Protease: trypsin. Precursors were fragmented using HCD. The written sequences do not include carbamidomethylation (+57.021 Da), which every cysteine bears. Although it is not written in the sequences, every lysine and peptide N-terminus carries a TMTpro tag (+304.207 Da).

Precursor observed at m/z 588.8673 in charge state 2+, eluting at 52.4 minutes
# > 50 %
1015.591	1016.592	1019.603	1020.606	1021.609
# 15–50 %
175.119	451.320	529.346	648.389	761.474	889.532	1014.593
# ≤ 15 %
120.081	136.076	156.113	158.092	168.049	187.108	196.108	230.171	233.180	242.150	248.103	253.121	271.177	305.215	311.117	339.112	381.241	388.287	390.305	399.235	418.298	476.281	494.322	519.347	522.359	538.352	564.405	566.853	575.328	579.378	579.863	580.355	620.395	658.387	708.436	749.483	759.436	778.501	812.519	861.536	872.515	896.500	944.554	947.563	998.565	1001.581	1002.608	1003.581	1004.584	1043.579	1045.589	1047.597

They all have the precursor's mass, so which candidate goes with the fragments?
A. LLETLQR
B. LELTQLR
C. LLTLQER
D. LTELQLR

Final answer: D, LTELQLR. Totals of matched b and y ions: 5 for A, 6 for B, 4 for C and 10 for D.

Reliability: 0.99
Identified fragments: y1 at 175.119 | y4 at 529.346 | y5 at 658.387 | y6 at 759.436 | b1 at 418.298 | b2 at 519.347 | b3 at 648.389 | b4 at 761.474 | b5 at 889.532 | b6 at 1002.608 | y1-NH3 at 158.092 | y2-NH3 at 271.177 | y3-NH3 at 399.235 | a1 at 390.305 | a3 at 620.395 | a5 at 861.536 | parent-H2O++ at 579.863 | parent-NH3++ at 580.355 | cleaved tag at 305.215